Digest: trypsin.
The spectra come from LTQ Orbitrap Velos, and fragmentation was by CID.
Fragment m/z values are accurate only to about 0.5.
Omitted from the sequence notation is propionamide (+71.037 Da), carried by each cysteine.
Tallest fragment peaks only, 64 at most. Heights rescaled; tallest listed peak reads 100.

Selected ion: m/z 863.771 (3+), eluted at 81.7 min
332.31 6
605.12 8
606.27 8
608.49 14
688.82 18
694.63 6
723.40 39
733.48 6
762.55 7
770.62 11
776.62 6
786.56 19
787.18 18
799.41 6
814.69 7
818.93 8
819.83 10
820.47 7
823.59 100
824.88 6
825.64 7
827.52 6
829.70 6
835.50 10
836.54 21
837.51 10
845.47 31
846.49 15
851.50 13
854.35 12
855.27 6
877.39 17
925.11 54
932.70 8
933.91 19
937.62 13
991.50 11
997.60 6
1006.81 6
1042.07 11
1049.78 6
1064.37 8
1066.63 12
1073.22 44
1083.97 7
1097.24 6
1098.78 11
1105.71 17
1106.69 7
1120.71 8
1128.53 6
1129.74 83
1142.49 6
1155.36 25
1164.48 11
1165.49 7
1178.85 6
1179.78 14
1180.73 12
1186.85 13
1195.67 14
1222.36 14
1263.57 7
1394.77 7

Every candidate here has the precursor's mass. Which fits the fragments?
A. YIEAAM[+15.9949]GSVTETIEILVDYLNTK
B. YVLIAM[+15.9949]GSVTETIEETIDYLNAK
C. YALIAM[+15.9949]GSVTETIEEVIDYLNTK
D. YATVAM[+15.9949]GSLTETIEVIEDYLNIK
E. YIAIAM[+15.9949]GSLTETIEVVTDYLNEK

It is B, YVLIAM[+15.9949]GSVTETIEETIDYLNAK.

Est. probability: 99%
Fragment matches: y3 332.31, y5 608.49, y6 723.40, b14++ 762.55, y14++ 820.47, y7 836.54, y7 isotope 837.51, b8 851.50, b16++ 877.39, b17-H2O++ 925.11, y8 937.62, b18++ 991.50, y19-H2O++ 1042.07, b19-H2O++ 1064.37, y9 1066.63, b19++ 1073.22, y20-H2O++ 1098.78, b20-H2O++ 1120.71, b20++ 1129.74, y21-H2O++ 1155.36, y21++ 1164.48, b21++ 1186.85, y10 1195.67, b22++ 1222.36, b13 1394.77